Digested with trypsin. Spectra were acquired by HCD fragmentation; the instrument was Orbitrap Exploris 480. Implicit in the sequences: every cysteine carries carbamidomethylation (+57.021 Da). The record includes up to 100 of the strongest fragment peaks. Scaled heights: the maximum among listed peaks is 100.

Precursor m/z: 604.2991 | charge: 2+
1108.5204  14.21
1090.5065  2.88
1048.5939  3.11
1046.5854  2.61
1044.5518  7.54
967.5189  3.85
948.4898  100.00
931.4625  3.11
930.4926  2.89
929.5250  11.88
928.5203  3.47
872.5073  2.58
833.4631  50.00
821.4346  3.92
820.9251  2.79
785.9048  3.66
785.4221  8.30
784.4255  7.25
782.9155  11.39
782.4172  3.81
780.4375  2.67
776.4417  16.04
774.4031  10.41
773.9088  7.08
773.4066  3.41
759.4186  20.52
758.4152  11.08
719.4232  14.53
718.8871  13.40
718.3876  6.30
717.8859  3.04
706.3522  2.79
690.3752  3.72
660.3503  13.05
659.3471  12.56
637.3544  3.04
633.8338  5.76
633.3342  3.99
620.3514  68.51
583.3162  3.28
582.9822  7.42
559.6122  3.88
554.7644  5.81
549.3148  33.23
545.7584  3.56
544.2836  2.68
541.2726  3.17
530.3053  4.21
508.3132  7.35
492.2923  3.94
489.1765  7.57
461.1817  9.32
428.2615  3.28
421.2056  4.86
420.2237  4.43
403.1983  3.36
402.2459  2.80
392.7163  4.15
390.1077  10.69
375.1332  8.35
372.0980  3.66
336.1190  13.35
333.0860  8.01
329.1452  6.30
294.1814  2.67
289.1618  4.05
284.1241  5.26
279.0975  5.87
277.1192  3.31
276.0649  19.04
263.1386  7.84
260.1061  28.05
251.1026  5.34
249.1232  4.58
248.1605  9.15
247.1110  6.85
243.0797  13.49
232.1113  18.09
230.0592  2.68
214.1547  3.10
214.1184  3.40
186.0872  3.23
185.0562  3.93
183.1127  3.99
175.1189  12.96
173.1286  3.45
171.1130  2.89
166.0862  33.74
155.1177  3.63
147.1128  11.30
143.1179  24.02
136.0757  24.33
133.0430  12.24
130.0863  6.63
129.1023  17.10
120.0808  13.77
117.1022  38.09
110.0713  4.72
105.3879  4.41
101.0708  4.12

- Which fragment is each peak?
  175.1189 y1 +R, 492.2923 y4 +GFL, 549.3148 y5 +G, 620.3514 y6 +A, 719.4232 y7 +V, 776.4417 y8 +G, 833.4631 y9 +G, 948.4898 y10 +D, 1108.5204 y11 +C, 554.7644 y11++, 260.1061 b2 +VC, 375.1332 b3 +D, 489.1765 b5 +GG, 759.4186 y8-NH3, 931.4625 y10-NH3, 1090.5065 y11-H2O, 545.7584 y11-H2O++, 232.1113 a2, 461.1817 a5, 143.1179 int. VA-CO, 171.1130 int. VA, 186.0872 int. AGG, 214.1184 int. GGV, 276.0649 int. CD, 329.1452 int. DGGV, 333.0860 int. CDG, 390.1077 int. CDGG, 120.0808 Imm-F, 133.0430 Imm-C(cam)

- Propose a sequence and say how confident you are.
  VCDGGVAGGFLR [0.99]
Further peaks fit a co-eluting peptide: YDGLVEQLGGR (2+), giving 279.0975 b2, 289.1618 y3, 336.1190 b3, 402.2459 y4, 530.3053 y5, 659.3471 y6, 758.4152 y7, 928.5203 y9